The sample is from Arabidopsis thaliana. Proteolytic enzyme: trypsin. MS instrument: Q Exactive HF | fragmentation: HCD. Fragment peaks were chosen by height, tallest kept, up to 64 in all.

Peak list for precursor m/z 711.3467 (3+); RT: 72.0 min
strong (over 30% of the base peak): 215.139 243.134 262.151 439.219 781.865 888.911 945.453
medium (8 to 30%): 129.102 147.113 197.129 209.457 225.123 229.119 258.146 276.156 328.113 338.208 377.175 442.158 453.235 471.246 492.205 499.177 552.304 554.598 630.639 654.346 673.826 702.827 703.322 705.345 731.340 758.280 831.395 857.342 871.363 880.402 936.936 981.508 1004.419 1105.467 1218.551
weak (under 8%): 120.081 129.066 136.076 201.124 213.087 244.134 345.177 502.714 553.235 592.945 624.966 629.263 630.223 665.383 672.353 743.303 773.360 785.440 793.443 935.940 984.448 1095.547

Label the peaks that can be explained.
  120.08 immonium F
  201.12 internal VT
  215.14 a2
  225.12 b2-H2O
  229.12 internal LD
  243.13 b2
  262.15 y2
  338.21 b3-H2O
  345.18 internal TDK
  377.18 y3
  453.24 b4-H2O
  471.25 b4
  492.21 y4
  502.71 y8++
  552.30 b5-H2O
  553.24 y9++
  592.95 y15+++
  629.26 y5
  630.64 y16+++
  673.83 y11++
  705.35 parent-H2O+++
  731.34 y12++
  743.30 y6
  781.87 y13++
  831.40 y14++
  857.34 y7
  880.40 y15-NH3++
  888.91 y15++
  935.94 b16++
  936.94 y16-NH3++
  945.45 y16++
  1004.42 y8
  1105.47 y9
  1218.55 y10

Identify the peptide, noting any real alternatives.
EILDVTDKITFNNHDDSR
Confidence: high, 99%